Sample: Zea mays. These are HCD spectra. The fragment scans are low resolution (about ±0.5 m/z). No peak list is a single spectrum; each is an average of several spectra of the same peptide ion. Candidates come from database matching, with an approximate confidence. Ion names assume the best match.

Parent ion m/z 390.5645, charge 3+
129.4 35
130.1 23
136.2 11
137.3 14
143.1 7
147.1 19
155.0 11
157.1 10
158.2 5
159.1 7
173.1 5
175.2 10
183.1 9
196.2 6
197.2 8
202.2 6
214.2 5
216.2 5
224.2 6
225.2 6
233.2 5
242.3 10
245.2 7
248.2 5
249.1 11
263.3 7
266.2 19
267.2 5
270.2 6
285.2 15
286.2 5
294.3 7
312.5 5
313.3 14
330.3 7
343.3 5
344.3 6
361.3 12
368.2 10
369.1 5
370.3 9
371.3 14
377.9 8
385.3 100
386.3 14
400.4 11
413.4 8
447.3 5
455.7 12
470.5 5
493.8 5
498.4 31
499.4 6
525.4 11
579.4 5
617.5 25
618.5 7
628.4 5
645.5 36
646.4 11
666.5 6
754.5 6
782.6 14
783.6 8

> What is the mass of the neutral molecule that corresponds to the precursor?
(m/z − 1.00728) × 3 = 1168.672 Da.

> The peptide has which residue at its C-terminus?
Lysine, i.e. K.

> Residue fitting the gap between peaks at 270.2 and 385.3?
The spacing comes out at 115.1. That corresponds to aspartate (D), residue mass 115.0.

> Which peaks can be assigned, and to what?
y1+ +K: 147.1
y4+ +HQL: 525.4
y4++: 263.3
b2+ +RL: 270.2
b3+ +D: 385.3
b4+ +L: 498.4
b5+ +F: 645.5
b6+ +H: 782.6
b7++ +Q: 455.7
y1-NH3+: 130.1
y3-H2O+: 370.3
y3-NH3+: 371.3
b3-NH3+: 368.2
a2+ or y2-H2O+: 242.3
b3+ iso1: 386.3
b4+ iso1: 499.4
b5+ iso1: 646.4
b6+ iso1: 783.6

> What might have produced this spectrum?
#1 RLDLFHQLK: 0.99